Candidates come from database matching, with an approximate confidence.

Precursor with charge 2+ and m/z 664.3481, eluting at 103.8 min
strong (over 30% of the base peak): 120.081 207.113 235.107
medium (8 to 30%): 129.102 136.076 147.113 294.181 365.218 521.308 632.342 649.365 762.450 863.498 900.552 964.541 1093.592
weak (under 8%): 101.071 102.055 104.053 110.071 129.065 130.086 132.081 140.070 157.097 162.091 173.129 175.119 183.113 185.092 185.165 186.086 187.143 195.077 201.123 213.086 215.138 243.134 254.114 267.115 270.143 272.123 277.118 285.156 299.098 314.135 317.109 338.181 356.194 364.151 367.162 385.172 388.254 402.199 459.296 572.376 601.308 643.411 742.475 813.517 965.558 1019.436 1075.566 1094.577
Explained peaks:
| m/z | ion |
|---|---|
| 101.071 | immonium Q |
| 102.055 | immonium E |
| 120.081 | immonium F |
| 129.102 | y1-H2O |
| 130.086 | y1-NH3 |
| 147.113 | y1 |
| 157.097 | int GV |
| 186.086 | int QG |
| 187.143 | int TI-CO |
| 207.113 | a2 |
| 215.138 | int TI |
| 235.107 | b2 |
| 277.118 | int FE |
| 285.156 | int QGV |
| 294.181 | y2 |
| 356.194 | int QGVA |
| 364.151 | b3 |
| 365.218 | y3 |
| 521.308 | y5 |
| 632.342 | y6-NH3 |
| 649.365 | y6 |
| 762.450 | y7 |
| 863.498 | y8 |
| 964.541 | y9 |
| 1093.592 | y10 |
Candidate: SFETTIQGVAFK
Confidence: 0.99
Alternative assignments: nothing close
Modified residues: none
Calculated monoisotopic mass: 1326.6820 Da
Precursor mass error: -0.2 ppm
Cleavages seen: 9 of 11
Precursor neutral mass: 1326.682 Da

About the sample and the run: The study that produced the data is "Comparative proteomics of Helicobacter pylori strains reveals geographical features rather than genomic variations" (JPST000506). The sample: organism: Helicobacter pylori. enzyme=trypsin.